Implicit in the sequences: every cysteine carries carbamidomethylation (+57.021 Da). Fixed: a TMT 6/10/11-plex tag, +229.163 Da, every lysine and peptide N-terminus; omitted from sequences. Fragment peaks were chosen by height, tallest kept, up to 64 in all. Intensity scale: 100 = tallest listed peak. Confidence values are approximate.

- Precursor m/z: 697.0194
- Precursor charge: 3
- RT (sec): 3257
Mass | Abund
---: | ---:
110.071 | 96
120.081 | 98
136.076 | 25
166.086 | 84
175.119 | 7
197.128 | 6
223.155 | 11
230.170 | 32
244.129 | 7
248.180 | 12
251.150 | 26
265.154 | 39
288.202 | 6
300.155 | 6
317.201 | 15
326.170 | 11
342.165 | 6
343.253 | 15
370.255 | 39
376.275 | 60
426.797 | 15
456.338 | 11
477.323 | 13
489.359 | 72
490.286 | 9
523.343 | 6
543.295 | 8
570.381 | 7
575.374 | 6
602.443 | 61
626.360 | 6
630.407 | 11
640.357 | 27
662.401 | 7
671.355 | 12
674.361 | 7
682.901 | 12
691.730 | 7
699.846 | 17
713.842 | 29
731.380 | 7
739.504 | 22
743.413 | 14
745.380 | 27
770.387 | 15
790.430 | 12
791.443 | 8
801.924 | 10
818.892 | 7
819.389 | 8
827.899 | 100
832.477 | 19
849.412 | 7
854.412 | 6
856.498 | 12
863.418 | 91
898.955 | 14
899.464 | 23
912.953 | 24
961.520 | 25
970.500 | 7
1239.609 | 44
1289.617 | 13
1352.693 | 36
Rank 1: SPEQLDAFGDHLDAVVF
Certainty: 99%
PTMs: only the fixed ones
Formula: C92[13C]4H142N21[15N]O30
Theoretical neutral mass: 2088.0367 Da
Error: -0.1 ppm
Bond coverage: 12 of 16
Protein: Tryptophan synthase alpha chain (trpA, A0ABX6NH40)
Position in protein: 217-233
Species: Oceanidesulfovibrio marinus
Neutral mass: 2088.036 Da
Specificity: one end was not made by the enzyme
Annotated peaks: 110.071 -> H immonium | 120.081 -> F immonium | 166.086 -> y1 | 223.155 -> int. HL-CO | 230.170 -> tag ion | 251.150 -> int. HL | 265.154 -> y2 | 300.155 -> int. LDA | 317.201 -> b1 | 543.295 -> b3 | 671.355 -> b4 | 713.842 -> b11^2 | 770.387 -> b12^2 | 818.892 -> b13-H2O^2 | 819.389 -> b13-NH3^2 | 827.899 -> b13^2 | 854.412 -> b14-H2O^2 | 863.418 -> b14^2 | 899.464 -> b6 | 912.953 -> b15^2 | 970.500 -> b7 | 1289.617 -> b10

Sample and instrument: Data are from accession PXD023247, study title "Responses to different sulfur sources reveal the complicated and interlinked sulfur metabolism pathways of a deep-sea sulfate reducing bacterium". The sample was obtained from Oceanidesulfovibrio marinus. Sample conditions: run type: fraction series; strain: CS1; material: cells. Enzyme used for proteolysis: trypsin. Note that the data were acquired on Q Exactive Plus with HCD fragmentation.